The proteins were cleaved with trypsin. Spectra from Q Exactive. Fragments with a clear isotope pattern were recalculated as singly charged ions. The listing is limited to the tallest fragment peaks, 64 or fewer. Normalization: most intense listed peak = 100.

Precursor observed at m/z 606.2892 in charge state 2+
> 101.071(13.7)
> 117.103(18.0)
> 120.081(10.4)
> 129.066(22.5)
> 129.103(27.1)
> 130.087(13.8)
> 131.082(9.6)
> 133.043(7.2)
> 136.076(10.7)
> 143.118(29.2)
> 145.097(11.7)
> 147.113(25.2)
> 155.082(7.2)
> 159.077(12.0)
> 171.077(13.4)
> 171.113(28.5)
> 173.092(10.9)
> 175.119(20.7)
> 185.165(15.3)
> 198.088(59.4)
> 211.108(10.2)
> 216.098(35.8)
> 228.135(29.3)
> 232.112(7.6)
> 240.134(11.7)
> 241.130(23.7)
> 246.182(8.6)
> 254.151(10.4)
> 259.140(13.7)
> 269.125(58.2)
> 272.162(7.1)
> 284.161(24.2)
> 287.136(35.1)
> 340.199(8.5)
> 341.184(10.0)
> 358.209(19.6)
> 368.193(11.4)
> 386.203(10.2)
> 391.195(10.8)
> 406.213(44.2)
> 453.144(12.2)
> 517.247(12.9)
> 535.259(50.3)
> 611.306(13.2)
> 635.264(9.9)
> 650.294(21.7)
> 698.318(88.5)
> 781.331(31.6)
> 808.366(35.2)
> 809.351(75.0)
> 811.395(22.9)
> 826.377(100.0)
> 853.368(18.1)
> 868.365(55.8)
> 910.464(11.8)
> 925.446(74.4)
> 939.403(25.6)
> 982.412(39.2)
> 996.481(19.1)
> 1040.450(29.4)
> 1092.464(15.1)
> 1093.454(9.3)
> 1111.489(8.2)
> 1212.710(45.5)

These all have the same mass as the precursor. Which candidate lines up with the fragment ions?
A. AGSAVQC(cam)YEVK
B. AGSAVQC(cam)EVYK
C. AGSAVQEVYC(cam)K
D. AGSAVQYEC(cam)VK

Best fit: D

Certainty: almost certain, 99%
Ion assignments:
* 826.377 = y(6)
* 698.318 = y(5)
* 809.351 = y(6)-17
* 925.446 = y(7)
* 198.088 = b(3)-18
* 269.125 = b(4)-18
* 535.259 = y(4)
* 406.213 = y(3)
* 216.098 = b(3)
* 808.366 = y(6)-18
* 287.136 = b(4)
* 228.135 = VQ internal
* 143.118 = AV-28 internal
* 171.113 = AV internal
* 129.103 = y(1)-18
* 147.113 = y(1)
* 129.066 = b(2)
* 358.209 = a(5)
* 996.481 = y(8)
* 130.087 = y(1)-17
* 101.071 = a(2)
* 259.140 = a(4)
* 517.247 = y(4)-18
* 453.144 = YEC(cam) internal
* 159.077 = SA internal
* 368.193 = b(5)-18
* 391.195 = VQY internal
* 136.076 = imm Y
* 386.203 = b(5)
* 131.082 = SA-28 internal
* 246.182 = y(2)
* 133.043 = imm C(cam)